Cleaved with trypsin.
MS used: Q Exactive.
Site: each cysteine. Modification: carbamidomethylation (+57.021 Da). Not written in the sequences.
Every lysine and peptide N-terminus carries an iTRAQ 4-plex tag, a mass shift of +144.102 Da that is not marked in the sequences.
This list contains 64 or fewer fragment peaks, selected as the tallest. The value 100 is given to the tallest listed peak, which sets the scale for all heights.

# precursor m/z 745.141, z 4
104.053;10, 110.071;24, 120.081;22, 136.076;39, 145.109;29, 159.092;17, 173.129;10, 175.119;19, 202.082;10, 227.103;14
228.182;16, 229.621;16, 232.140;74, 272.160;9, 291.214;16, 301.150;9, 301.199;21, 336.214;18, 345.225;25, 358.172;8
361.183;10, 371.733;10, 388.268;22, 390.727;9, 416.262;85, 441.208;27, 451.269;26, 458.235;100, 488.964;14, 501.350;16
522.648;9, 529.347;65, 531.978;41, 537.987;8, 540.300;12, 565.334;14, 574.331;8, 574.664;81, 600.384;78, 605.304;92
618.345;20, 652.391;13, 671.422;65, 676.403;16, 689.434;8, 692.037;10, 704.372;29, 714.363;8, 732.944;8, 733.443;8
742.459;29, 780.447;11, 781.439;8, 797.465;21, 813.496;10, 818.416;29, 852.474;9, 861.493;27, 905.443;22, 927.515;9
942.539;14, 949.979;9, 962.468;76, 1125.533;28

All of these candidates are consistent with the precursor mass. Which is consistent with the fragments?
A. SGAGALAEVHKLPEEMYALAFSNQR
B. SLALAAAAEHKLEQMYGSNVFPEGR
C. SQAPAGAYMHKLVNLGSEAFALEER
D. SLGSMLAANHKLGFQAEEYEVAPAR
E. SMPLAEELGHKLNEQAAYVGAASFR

SLALAAAAEHKLEQMYGSNVFPEGR, listed as B.

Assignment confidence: 99%
Peak identities: y1 = 175.119, y3 = 361.183, y4 = 458.235, y4^2+ = 229.621, y5 = 605.304, y6 = 704.372, y7 = 818.416, y8 = 905.443, y9 = 962.468, y10 = 1125.533, y15^2+ = 949.979, b1 = 232.140, b2 = 345.225, b3 = 416.262, b4 = 529.347, b5 = 600.384, b6 = 671.422, b7 = 742.459, b8 = 813.496, b9 = 942.539, b10^2+ = 540.300, b11^2+ = 676.403, b11^3+ = 451.269, b12^2+ = 732.944, b12^3+ = 488.964, b13^2+ = 797.465, b13^3+ = 531.978, b14^2+ = 861.493, b14^3+ = 574.664, b15^3+ = 618.345, y4-NH3 = 441.208, a3 = 388.268, a4 = 501.350, internal SN = 202.082, internal PE = 227.103, internal SNV = 301.150, internal GSNV = 358.172, internal EHKL = 652.391, Imm-M = 104.053, Imm-H = 110.071, Imm-F = 120.081, Imm-Y = 136.076, intact tag = 145.109, b12^2+ isotope = 733.443